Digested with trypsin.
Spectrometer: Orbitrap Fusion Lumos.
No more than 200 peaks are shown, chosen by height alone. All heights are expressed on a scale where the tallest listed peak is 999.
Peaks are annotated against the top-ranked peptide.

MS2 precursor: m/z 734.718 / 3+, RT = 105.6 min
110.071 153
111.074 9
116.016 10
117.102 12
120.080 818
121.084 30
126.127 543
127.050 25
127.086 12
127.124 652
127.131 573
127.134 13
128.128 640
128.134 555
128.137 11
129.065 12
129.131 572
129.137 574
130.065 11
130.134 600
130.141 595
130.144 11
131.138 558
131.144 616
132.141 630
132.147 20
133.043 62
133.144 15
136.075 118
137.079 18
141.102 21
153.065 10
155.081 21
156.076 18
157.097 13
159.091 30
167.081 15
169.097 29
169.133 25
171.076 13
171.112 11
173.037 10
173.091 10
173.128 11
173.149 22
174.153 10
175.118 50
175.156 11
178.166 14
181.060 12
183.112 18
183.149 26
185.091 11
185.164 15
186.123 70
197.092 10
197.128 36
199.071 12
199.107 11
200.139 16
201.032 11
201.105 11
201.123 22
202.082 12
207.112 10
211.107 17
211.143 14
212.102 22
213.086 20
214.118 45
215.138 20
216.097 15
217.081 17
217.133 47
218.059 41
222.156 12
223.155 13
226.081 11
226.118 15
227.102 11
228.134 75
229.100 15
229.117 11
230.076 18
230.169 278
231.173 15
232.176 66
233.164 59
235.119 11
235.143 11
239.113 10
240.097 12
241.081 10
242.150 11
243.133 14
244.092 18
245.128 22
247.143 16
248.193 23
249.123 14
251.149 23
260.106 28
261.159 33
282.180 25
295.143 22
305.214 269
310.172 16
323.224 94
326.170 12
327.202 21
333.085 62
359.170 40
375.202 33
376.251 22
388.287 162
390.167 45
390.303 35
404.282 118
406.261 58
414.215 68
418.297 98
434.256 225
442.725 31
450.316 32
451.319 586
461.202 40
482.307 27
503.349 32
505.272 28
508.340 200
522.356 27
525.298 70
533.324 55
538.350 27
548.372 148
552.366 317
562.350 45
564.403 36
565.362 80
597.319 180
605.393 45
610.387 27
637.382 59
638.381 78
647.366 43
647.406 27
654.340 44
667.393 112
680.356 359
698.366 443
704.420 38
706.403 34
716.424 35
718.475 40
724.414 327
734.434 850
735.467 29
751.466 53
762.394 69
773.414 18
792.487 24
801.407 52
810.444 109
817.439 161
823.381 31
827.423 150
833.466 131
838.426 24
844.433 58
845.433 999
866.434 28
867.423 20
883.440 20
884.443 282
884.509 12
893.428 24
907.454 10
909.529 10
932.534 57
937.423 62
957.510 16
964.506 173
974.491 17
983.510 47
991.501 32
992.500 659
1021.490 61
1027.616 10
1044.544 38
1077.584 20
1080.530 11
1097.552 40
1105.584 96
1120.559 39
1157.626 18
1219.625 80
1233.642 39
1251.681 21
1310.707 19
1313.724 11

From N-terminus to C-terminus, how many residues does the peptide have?
Peptide length = 13 residues.

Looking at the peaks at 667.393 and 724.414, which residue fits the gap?
For a gap of 57.021, the match is glycine (G), with residue mass 57.021.

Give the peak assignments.
451.319 y(1), 552.366 y(2), 667.393 y(3), 724.414 y(4), 884.443 y(5), 442.725 y(5)^2, 983.510 y(6), 1097.552 y(7), 434.256 b(1), 597.319 b(2), 698.366 b(3), 845.433 b(4), 992.500 b(5), 1105.584 b(6), 1219.625 b(7), 706.403 y(4)-H2O, 866.434 y(5)-H2O, 867.423 y(5)-NH3, 1080.530 y(7)-NH3, 680.356 b(3)-H2O, 827.423 b(4)-H2O, 974.491 b(5)-H2O, 406.261 a(1), 817.439 a(4), 964.506 a(5), 1077.584 a(6), 186.123 int NV-CO, 199.071 int DT-H2O, 200.139 int IN-CO, 214.118 int NV, 217.081 int DT, 218.059 int C[Carbamidomethyl]G, 228.134 int IN, 233.164 int FI-CO, 249.123 int TF, 260.106 int VC[Carbamidomethyl], 261.159 int FI, 295.143 int FF, 327.202 int INV, 333.085 int C[Carbamidomethyl]GD, 375.202 int FIN, 120.080 immonium F, 133.043 immonium C(cam), 136.075 immonium Y, 305.214 whole tag, 126.127 tag reporter, 127.124 tag reporter, 127.131 tag reporter, 127.134 tag reporter, 128.128 tag reporter, 128.134 tag reporter, 128.137 tag reporter, 129.131 tag reporter, 129.137 tag reporter, 130.134 tag reporter, 130.141 tag reporter, 130.144 tag reporter, 131.138 tag reporter, 131.144 tag reporter, 132.141 tag reporter, 132.147 tag reporter, 133.144 tag reporter, 121.084 immonium F+i, 137.079 immonium Y+i

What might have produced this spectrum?
- [TMTpro]-EYTFFINVC[Carbamidomethyl]GDTK[TMTpro] (confidence 99%)
Probably co-isolated: [TMTpro]-NEVDMQVLHLLGPK[TMTpro] (3+), giving 548.372 y(2), 605.393 y(3), 647.366 b(3), 718.475 y(4), 762.394 b(4), 893.428 b(5), 1021.490 b(6), 1120.559 b(7), 1233.642 b(8)